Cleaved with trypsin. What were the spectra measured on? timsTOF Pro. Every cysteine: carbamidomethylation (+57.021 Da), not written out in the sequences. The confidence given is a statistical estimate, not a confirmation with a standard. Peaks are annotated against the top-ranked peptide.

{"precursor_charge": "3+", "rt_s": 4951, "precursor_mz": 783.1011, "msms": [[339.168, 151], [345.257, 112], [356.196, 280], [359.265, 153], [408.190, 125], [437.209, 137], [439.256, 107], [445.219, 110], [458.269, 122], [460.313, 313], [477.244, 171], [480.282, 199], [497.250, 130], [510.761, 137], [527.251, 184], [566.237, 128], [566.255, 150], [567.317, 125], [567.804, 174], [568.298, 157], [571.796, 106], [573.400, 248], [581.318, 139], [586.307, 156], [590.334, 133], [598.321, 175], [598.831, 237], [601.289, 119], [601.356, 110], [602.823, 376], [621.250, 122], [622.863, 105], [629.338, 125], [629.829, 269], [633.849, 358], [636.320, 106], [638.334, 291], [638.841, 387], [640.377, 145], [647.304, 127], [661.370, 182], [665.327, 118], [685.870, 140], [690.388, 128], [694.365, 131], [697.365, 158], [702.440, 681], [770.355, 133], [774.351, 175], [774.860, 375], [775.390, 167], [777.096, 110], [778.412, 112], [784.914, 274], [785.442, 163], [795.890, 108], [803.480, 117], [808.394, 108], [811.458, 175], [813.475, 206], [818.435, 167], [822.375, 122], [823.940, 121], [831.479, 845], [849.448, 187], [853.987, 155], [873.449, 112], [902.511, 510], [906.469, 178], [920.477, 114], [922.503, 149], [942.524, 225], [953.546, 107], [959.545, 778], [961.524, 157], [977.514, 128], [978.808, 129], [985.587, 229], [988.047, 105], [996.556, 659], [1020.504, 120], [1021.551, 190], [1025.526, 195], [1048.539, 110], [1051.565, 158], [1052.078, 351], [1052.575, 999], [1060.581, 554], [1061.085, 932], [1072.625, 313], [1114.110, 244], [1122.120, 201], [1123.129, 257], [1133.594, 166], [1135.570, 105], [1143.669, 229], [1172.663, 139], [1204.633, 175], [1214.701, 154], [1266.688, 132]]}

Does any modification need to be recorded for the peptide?
None to report.

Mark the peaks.
359.265 [y3 +LVK], 460.313 [y4 +T], 573.400 [y5 +L], 702.440 [y6 +E], 831.479 [y7 +E], 959.545 [y8 +Q], 480.282 [y8(2+)], 1072.625 [y9 +L], 1143.669 [y10 +A], 1214.701 [y11 +A], 853.987 [y15(2+)], 902.511 [y16(2+) +P], 996.556 [y18(2+) +ST], 1060.581 [y19(2+) +Q], 356.196 [b3 +NLQ], 1020.504 [b9], 510.761 [b9(2+)], 1133.594 [b10 +I], 1204.633 [b11 +A], 602.823 [b11(2+)], 638.334 [b12(2+) +A], 1051.565 [b19(2+)], 813.475 [y7-H2O], 942.524 [y8-NH3], 988.047 [y18-NH3(2+)], 1052.078 [y19-NH3(2+)], 339.168 [b3-NH3], 527.251 [b5-NH3], 873.449 [b8-H2O], 629.338 [b12-H2O(2+)], 629.829 [b12-NH3(2+)], 685.870 [b13-H2O(2+)], 777.096 [p-H2O(3+)], 477.244 [internal-PHIE], 590.334 [internal-PHIEI], 661.370 [internal-PHIEIA], 638.841 [b12(2+) iso1], 1061.085 [y19(2+) iso1]

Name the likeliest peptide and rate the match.
NLQSTPHIEIAALQEELTLVK
Estimated confidence: near certain, 99%

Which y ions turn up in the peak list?
y3, y4, y5, y6, y7, y8, y9, y10, y11, y15, y16, y18 and y19.

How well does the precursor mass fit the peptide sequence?
Calculated m/z 783.1004 implies an error of +0.8 ppm.

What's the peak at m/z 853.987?
The ion at m/z 853.987 is y15(2+), corresponding to the last 15 residues (HIEIAALQEELTLVK), charge 2+.